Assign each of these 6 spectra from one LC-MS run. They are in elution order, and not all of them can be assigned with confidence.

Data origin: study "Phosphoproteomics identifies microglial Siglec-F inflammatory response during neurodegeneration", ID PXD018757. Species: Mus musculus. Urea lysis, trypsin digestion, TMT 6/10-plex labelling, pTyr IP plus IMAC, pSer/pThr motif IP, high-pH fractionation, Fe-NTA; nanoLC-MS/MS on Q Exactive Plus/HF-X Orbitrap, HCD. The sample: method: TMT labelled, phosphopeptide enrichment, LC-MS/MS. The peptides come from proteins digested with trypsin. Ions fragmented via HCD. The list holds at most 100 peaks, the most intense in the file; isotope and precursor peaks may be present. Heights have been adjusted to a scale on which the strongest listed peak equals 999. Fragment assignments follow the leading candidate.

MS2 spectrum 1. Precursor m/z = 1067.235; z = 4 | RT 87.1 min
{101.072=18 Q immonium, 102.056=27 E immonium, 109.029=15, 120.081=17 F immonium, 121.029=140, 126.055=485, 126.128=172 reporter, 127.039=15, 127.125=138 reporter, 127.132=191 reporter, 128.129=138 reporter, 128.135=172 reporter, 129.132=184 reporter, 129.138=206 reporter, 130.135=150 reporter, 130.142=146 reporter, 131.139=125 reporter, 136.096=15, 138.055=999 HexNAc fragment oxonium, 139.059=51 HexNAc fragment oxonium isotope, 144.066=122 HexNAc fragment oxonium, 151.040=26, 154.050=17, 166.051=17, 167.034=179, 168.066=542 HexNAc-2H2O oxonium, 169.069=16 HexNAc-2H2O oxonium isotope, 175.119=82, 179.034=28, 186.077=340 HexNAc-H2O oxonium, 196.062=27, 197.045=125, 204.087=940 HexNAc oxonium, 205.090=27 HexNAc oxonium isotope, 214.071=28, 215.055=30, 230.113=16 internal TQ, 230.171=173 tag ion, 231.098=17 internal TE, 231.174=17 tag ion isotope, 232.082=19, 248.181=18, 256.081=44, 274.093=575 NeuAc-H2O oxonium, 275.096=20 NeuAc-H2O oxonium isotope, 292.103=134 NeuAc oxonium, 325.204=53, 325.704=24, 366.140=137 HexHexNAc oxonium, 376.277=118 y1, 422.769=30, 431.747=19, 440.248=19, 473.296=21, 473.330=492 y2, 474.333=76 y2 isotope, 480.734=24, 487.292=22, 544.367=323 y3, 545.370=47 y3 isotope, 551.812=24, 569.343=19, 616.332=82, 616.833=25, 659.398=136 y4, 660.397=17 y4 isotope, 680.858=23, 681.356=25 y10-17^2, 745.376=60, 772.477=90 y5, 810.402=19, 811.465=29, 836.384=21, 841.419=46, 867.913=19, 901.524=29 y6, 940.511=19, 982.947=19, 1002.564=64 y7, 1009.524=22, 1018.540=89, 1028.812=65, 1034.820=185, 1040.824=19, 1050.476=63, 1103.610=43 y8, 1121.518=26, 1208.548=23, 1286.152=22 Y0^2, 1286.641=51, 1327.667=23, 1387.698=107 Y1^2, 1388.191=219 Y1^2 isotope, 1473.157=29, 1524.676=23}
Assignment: (tmt)-GTNESEASSTQFTTEIDAPK(tmt) plus an N-glycan near 1695 Da; its composition is open, fairly confident

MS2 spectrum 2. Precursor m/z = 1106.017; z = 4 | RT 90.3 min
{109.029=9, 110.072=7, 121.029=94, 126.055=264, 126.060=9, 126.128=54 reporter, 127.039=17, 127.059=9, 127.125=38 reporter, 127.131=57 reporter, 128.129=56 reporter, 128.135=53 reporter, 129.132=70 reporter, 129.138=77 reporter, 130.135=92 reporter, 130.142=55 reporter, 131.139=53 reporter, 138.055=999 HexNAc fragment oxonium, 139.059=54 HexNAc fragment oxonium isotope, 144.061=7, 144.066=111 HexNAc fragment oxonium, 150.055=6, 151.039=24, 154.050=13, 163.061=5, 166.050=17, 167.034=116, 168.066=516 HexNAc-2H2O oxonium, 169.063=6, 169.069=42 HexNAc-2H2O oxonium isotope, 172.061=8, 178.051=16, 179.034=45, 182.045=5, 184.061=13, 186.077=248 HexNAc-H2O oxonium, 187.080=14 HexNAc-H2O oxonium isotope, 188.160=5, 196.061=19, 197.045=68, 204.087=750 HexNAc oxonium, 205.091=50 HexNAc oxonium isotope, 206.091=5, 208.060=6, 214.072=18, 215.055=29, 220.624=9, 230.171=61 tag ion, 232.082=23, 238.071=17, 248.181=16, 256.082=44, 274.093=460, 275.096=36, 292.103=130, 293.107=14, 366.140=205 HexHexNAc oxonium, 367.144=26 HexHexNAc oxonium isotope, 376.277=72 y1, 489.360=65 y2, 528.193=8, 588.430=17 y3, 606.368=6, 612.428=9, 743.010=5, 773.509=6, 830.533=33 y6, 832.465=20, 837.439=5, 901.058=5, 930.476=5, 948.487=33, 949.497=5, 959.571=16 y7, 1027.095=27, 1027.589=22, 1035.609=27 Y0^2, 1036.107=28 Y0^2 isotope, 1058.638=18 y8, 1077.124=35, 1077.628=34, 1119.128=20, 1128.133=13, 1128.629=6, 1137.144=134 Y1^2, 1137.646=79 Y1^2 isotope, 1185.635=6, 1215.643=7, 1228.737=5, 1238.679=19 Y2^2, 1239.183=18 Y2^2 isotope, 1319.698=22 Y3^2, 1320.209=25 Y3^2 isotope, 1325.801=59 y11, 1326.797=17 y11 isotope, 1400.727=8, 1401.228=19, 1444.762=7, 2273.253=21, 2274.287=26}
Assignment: (tmt)-ANTTQPGIVEGGQVLK(tmt) with an N-glycan of about 2351 Da, composition not settled, fairly confident

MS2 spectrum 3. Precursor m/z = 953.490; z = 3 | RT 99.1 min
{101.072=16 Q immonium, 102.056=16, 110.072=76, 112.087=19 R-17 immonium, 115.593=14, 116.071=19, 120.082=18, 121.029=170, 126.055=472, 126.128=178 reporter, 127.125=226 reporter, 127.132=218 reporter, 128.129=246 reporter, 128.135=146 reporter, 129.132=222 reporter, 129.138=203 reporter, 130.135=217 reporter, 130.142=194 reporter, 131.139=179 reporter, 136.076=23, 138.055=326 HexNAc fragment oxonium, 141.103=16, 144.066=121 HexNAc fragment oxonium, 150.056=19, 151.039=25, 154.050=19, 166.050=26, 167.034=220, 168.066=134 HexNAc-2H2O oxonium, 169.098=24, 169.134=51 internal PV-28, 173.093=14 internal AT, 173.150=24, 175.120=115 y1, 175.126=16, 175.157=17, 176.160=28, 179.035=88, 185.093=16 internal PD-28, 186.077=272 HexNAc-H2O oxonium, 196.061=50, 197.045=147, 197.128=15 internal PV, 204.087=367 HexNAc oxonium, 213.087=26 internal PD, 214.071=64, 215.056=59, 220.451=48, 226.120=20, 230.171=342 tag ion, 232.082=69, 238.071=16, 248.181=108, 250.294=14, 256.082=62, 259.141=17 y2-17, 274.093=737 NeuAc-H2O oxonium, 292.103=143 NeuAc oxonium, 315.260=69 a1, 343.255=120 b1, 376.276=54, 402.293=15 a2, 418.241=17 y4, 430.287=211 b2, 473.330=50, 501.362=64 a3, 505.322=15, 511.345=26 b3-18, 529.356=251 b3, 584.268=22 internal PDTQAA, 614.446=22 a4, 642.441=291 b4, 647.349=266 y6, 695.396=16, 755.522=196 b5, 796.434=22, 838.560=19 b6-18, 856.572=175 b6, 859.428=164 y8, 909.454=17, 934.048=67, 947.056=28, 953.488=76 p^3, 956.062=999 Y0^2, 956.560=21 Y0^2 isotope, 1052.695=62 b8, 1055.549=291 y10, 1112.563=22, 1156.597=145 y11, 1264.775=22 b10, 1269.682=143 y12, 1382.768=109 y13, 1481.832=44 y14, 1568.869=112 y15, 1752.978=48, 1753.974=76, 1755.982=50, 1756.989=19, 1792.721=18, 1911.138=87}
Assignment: (tmt)-LSVLITPVPDTQAATR and O-linked sugar of composition HexNAc1Hex1NeuAc2 (+947.323 Da), position not fixed by the fragments, fairly confident

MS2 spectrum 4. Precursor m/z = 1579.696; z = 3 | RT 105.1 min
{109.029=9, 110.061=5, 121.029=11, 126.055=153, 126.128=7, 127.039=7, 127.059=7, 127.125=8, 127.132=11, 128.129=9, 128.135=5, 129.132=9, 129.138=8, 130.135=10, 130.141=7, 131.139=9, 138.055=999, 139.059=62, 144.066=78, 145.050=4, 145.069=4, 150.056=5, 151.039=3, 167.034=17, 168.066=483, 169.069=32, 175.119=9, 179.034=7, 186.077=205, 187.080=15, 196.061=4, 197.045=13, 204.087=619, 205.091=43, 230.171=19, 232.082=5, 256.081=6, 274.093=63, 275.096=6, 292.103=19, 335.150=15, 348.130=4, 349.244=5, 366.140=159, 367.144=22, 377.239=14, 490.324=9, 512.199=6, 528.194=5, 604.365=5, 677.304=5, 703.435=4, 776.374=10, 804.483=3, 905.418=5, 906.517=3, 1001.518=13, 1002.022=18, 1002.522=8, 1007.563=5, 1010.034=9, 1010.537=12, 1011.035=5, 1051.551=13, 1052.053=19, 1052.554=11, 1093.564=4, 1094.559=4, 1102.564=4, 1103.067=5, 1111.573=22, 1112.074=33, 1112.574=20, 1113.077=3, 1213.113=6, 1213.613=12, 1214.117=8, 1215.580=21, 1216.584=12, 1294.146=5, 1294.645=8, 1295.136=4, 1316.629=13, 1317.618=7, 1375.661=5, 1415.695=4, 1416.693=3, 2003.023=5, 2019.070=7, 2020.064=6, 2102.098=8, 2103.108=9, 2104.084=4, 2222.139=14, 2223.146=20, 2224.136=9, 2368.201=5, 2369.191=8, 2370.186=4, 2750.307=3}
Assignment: not identified

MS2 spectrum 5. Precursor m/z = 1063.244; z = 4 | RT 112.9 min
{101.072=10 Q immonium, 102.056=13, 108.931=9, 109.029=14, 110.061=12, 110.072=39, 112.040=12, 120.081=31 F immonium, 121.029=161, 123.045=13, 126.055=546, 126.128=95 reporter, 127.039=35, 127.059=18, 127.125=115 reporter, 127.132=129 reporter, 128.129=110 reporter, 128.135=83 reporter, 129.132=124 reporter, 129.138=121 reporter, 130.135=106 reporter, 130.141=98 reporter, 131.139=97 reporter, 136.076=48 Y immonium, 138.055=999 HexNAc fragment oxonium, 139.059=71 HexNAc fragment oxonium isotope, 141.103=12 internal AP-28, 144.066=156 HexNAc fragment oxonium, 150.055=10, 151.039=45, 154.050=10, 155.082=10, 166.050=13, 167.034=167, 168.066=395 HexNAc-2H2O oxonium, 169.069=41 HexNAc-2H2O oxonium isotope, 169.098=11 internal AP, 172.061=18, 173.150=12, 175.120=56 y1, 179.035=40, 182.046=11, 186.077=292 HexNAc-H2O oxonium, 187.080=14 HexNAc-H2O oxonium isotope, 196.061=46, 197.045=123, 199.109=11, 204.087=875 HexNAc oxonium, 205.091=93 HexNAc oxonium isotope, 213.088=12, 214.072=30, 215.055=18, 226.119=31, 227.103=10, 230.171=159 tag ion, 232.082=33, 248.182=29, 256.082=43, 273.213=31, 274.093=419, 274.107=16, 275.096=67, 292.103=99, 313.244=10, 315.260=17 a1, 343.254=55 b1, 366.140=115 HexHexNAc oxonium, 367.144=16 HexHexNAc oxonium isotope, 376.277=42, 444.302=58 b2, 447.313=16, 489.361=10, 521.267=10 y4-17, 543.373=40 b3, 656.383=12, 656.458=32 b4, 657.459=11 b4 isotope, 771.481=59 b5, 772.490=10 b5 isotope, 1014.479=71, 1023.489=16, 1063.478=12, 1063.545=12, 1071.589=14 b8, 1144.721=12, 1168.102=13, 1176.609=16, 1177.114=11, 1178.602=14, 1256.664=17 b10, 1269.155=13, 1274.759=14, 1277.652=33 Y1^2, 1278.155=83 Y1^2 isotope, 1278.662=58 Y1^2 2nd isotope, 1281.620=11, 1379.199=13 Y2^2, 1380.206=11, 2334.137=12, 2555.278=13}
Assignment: (tmt)-ITVLDANDNAPAFNQSLYR with an N-glycan of about 1899 Da, composition not settled, fairly confident

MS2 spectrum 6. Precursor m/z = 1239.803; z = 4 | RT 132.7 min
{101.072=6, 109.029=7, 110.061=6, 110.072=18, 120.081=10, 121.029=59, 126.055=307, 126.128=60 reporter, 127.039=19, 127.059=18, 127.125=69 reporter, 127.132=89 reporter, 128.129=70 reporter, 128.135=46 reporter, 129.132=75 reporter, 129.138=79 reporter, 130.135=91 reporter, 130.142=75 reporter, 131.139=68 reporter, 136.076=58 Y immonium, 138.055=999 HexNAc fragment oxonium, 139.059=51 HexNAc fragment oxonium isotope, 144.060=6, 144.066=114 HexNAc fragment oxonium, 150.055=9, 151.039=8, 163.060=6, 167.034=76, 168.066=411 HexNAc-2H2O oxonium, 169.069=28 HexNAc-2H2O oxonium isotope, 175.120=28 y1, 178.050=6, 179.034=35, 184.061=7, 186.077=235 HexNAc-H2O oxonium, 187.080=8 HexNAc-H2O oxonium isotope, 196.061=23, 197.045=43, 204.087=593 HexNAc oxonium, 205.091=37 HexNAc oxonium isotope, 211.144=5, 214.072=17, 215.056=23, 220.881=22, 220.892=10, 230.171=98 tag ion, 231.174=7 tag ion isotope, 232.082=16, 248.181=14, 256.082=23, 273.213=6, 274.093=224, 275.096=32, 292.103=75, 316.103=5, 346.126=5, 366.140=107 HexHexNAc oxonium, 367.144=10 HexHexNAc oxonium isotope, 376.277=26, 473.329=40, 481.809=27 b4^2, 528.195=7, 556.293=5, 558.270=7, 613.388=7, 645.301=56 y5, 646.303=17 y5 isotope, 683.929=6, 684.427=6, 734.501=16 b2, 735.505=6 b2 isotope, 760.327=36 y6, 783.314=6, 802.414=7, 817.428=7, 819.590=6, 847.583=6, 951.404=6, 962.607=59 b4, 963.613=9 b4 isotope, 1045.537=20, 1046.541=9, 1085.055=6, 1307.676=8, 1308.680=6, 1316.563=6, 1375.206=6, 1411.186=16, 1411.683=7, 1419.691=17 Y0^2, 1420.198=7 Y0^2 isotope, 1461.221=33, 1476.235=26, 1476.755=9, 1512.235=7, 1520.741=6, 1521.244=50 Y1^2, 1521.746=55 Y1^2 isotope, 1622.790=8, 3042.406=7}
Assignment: (tmt)-FK(tmt)LDWLGNC(cam)SGLNDDSYGYR with an N-glycan of about 2118 Da, composition not settled, fairly confident